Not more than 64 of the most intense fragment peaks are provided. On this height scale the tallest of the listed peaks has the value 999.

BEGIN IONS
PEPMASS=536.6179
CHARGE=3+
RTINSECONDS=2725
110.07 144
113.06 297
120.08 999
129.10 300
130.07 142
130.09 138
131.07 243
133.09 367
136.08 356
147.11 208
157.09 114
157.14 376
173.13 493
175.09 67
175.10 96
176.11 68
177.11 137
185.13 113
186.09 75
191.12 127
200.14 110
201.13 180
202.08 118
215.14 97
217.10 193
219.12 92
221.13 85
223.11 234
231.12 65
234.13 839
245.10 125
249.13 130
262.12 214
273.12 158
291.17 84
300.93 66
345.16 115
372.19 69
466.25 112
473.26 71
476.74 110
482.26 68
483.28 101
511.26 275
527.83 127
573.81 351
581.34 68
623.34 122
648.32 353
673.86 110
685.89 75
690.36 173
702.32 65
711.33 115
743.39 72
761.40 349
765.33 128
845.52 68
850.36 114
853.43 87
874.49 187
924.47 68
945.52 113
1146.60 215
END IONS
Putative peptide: NFTVSNAIIHGYGSK (confidence 99%)
Monoisotopic mass: 1606.8104 Da
Bonds covered: 10 of 14
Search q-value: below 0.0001
Observed mass: 1606.832 Da
Fragment ions: immonium F (120.08); a2 (234.13); int. AI-CO (157.14); immonium Y (136.08); y6 (648.32); y11²⁺ (573.81); y7 (761.40); y1-H2O (129.10); y5 (511.26); y11 (1146.60); b2 (262.12); y1 (147.11); y8 (874.49); int. SNA (273.12); immonium H (110.07); y1-NH3 (130.09); int. FT (249.13); b2-NH3 (245.10); y12²⁺ (623.34); int. SN (202.08); b3-H2O (345.16); int. AI (185.13); y9 (945.52); y13²⁺ (673.86); int. FT-CO (221.13); y3 (291.17); int. NA (186.09); y7-H2O (743.39); int. VSNA (372.19); int. FT-H2O (231.12)

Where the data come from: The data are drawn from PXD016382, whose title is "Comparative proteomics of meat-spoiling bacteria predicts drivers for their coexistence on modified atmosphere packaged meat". Conditions of this sample: material: bacterial cells; medium: meat simulation medium; time: exponential growth phase. The proteins were cleaved with trypsin. Instrument: Q Exactive HF-X; fragmentation: HCD.